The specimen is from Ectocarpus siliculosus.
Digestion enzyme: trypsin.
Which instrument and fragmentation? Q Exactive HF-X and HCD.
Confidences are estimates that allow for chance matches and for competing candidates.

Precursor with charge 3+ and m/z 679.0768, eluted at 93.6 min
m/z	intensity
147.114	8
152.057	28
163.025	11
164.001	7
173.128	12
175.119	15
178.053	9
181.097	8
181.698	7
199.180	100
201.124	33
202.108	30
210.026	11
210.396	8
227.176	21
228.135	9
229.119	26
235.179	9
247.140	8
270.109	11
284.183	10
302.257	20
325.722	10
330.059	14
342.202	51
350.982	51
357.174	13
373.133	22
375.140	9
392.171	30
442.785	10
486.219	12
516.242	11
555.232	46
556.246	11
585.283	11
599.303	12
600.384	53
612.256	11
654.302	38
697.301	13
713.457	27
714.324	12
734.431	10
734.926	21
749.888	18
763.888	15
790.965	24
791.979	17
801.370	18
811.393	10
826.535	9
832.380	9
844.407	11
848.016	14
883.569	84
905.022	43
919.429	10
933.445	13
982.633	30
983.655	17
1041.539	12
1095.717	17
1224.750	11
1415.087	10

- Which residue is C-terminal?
  Residue: arginine (R).

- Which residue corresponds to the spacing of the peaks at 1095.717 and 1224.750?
  The gap comes to 129.033. The residue that fits is glutamate (E), residue mass 129.043.

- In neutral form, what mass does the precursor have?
  A neutral mass of 2034.209 Da follows from (m/z − 1.00728) × 3.

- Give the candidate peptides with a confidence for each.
  IIDILNEELVGLLPVKTR
Posterior probability: 99%
Lower-ranked matches: -

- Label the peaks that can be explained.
  y1	175.119
y5	600.384
y6	713.457
y7	826.535
y8	883.569
y9	982.633
y10	1095.717
y11	1224.750
y13^2	734.431
y14^2	790.965
y16^2	905.022
b2	227.176
b3	342.202
a2	199.180
internal LNE	357.174
internal NEE	373.133
internal LNEE	486.219

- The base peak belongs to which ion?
  m/z 199.180 represents a2, namely the first 2 residues (II), charge 1+, minus CO.

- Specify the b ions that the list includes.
  b2 and b3.

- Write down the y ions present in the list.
  y1, y5, y6, y7, y8, y9, y10, y11, y13, y14 and y16.